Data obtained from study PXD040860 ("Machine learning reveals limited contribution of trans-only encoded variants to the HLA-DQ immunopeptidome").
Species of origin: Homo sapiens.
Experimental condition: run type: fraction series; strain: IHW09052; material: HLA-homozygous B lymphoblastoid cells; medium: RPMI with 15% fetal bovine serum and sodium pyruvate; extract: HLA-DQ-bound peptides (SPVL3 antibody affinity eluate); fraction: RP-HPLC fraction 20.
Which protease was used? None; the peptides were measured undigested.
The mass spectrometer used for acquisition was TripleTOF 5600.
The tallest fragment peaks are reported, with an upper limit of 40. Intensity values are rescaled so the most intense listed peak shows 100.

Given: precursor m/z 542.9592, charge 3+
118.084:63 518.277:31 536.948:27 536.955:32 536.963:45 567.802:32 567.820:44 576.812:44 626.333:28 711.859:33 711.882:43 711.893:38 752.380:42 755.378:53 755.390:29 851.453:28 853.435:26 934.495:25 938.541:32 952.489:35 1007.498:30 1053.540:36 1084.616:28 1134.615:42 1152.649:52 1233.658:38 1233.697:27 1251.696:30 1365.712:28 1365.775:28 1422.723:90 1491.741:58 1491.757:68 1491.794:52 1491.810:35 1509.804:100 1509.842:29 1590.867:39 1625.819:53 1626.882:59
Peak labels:
118.08 y1
851.45 b7
952.49 b8
576.81 b10++
1251.70 b11
1365.71 b12
1422.72 b13
711.88 b13++
1509.80 b14
755.39 b14++
934.50 b8-H2O
1134.62 b10-H2O
567.80 b10-H2O++
1233.66 b11-H2O
1491.76 b14-H2O
536.96 parent-H2O+++
752.38 int(PFHRVD)
Sequences that fit:
* VPFHRVDTISVNGSV - 99%
PTMs: none; Precursor mass error: +2.0 ppm; Intensity explained: 47%; Cleavages seen: 7 of 14; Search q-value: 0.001; Neutral mass: 1625.856 Da; Order not fixed by the main ion series: V1-D7, I9-S10